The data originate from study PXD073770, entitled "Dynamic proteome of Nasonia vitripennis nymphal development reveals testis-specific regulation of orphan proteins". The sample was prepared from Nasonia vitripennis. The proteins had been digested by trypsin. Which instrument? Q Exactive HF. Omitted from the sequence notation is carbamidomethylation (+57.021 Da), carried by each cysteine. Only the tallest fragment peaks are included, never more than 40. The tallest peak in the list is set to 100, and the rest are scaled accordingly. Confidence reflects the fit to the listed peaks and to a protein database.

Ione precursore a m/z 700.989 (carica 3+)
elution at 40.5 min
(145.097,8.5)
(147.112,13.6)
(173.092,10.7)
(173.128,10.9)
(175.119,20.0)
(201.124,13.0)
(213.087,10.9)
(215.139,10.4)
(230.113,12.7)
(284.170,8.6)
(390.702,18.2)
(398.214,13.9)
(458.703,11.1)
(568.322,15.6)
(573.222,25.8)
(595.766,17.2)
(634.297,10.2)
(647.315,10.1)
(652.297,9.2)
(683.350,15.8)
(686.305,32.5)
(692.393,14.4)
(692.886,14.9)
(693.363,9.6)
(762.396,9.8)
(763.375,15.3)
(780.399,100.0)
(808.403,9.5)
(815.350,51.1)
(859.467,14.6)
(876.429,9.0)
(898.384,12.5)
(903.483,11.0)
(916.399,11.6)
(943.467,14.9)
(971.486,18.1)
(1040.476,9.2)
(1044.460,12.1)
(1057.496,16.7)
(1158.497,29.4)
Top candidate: HGAFCLETQNYPDAVNHK (almost certain, 99%)
Modifications: only the fixed ones; Elemental formula: C91H133N27O29S; Theoretical neutral mass: 2099.9483 Da; Protein match: Aldose 1-epimerase (100118860, A0A7M7H7T3); Location: 358-375; Species: Nasonia vitripennis; Neutral mass: 2099.945 Da; Residues whose order the peaks leave open: H1-C5, A14-V15
Peak identities: 147.112 = y_1, 213.087 = internal PD, 230.113 = internal TQ, 284.170 = y_2, 390.702 = y_7^2, 398.214 = y_3, 458.703 = b_8^2, 568.322 = y_5, 573.222 = b_5, 634.297 = internal PDAVNH, 683.350 = y_6, 686.305 = b_6, 762.396 = y_7-H2O, 763.375 = y_7-NH3, 780.399 = y_7, 815.350 = b_7, 898.384 = b_8-H2O, 916.399 = b_8, 943.467 = y_8, 1040.476 = y_9-NH3, 1044.460 = b_9, 1057.496 = y_9, 1158.497 = b_10